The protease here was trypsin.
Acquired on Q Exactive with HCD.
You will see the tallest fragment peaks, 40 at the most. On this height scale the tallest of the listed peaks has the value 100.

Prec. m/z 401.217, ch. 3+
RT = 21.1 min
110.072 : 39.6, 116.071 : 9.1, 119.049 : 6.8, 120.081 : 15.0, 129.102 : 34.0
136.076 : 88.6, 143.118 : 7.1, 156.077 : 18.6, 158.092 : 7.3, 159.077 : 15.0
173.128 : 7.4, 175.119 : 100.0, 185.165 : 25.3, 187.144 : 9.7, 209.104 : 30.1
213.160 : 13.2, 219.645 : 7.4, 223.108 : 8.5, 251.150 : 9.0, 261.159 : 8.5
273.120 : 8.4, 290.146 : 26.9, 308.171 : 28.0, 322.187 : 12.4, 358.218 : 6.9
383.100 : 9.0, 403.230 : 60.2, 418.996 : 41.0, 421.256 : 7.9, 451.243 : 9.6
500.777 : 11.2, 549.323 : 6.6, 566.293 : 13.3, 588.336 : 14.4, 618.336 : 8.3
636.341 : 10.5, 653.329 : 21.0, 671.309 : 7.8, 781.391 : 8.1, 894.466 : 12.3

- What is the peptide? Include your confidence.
  VAHLQSYIDR, probability 0.99

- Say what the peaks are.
  110.072 = imm. H | 136.076 = imm. Y | 143.118 = a2 | 158.092 = y1-NH3 | 175.119 = y1 | 209.104 = AH internal | 251.150 = HL internal | 273.120 = y2-NH3 | 290.146 = y2 | 308.171 = b3 | 322.187 = AHL internal | 403.230 = y3 | 421.256 = b4 | 566.293 = y4 | 618.336 = b6-H2O | 636.341 = b6 | 653.329 = y5 | 781.391 = y6 | 894.466 = y7

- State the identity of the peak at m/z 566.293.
  For m/z 566.293, the assignment is y4: the last 4 residues (YIDR), charge 1+.

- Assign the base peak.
  The ion observed at m/z 175.119 is y1. It represents the last residue (R), charge 1+.

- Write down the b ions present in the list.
  b3, b4 and b6.

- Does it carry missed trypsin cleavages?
  No, none.